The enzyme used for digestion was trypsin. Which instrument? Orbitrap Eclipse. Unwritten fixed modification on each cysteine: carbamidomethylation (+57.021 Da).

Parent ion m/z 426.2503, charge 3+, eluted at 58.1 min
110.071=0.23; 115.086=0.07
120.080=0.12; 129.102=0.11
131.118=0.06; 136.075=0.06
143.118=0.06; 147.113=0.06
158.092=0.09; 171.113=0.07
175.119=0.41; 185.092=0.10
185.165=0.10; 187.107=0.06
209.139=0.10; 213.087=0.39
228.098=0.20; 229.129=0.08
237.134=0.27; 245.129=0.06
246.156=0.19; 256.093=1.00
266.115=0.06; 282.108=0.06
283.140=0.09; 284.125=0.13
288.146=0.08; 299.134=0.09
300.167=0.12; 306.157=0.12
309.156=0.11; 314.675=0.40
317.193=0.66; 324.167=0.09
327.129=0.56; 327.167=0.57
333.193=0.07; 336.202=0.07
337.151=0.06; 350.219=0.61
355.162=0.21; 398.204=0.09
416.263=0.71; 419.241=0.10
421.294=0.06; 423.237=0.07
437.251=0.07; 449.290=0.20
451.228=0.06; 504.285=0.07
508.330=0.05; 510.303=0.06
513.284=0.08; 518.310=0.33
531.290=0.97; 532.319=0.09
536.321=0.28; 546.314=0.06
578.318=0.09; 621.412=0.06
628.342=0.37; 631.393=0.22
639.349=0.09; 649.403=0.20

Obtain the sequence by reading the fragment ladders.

The precursor, m/z 426.2503 with charge state 3+, has neutral mass 1275.729 Da.

y series read C-terminus first; origin at water plus a proton (19.018):
y1 175.119: +156.101 = R
y2 246.156: +71.037 = A
y3 317.193: +71.037 = A
y4 416.263: +99.070 = V
y5 531.290: +115.027 = D
y6 628.342: +97.052 = P
Difference between MH+ and the last y ion: 648.39 = residues left unassigned

b series, N-terminal residue first, counted from a proton (1.007):
b? 350.219: +349.212 = residues left unassigned
b? 449.290: +99.071 = V
b? 536.321: +87.031 = S
b? 649.403: +113.082 = L/I

What the steps support is [349.212]VSLPDVAAR; they leave the rest open. L = Leu or Ile.

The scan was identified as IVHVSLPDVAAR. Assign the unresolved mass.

IVH weighs 349.211, for the gap of 349.212.
Calculated mass 1275.730 Da; observed 1275.729 Da.

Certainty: secure
Fragment assignments:
mz,ion
110.071,H immonium
143.118,int. VA-CO
158.092,y1-NH3
171.113,int. VA
175.119,y1
185.092,int. PD-CO
185.165,a2
187.107,int. VS
209.139,int. VH-CO
213.087,int. PD
229.129,y2-NH3
237.134,int. VH
246.156,y2
300.167,y3-NH3
306.157,int. HVS-H2O
314.675,y6^2
317.193,y3
324.167,int. HVS
336.202,int. VHV
350.219,b3
416.263,y4
421.294,a4
423.237,int. VHVS
437.251,int. HVSL
449.290,b4
518.310,b5-H2O
531.290,y5
536.321,b5
621.412,a6
628.342,y6
631.393,b6-H2O
649.403,b6